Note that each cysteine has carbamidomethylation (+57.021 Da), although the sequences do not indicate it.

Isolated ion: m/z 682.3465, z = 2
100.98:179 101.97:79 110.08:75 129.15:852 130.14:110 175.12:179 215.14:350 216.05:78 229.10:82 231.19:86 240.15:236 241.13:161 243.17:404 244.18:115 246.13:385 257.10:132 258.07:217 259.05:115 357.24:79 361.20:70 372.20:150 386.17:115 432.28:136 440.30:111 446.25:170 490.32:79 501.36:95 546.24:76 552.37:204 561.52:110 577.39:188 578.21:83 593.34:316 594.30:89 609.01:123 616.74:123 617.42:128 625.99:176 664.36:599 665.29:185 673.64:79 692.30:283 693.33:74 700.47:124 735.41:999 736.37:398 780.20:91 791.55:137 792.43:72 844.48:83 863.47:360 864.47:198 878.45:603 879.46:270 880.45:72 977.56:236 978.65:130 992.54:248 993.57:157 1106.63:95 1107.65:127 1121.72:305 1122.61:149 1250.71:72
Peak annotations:
y1: 175.12
y2: 246.13
y4: 446.25
y5: 593.34
y6: 664.36
y7: 735.41
y8: 863.47
y8++: 432.28
y9: 992.54
y10: 1121.72
y10++: 561.52
y11: 1250.71
y11++: 625.99
b2: 243.17
b3: 372.20
b4: 501.36
b6: 700.47
b7++: 386.17
y2-NH3: 229.10
y3-H2O: 357.24
a2: 215.14
parent-H2O++: 673.64
y5 isotope: 594.30
y6 isotope: 665.29
y7 isotope: 736.37
y8 isotope: 864.47
y9 isotope: 993.57
y10 isotope: 1122.61
Potential peptides:
* IEEEKAAFAEAR (confidence 50%)
* LEEEKAAFAEAR (confidence 50%)
These differ only by I and L, which have the same mass.
Neutral mass: 1362.678 Da

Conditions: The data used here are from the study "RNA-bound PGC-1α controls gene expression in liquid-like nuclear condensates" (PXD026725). In terms of species, the sample is from Mus musculus. The study asks how the C-terminal domain of the transcriptional coactivator PGC-1α binds RNA and assembles protein complexes in muscle cells. Recombinant His-tagged PGC-1α CTD was used to pull down interacting proteins from C2C12 myotube nuclear extracts, with or without RNase treatment, against no-bait controls; TMT proteomics was also performed. The proteins had been digested by trypsin. Fragment masses are of low resolution, good to about 0.5 m/z.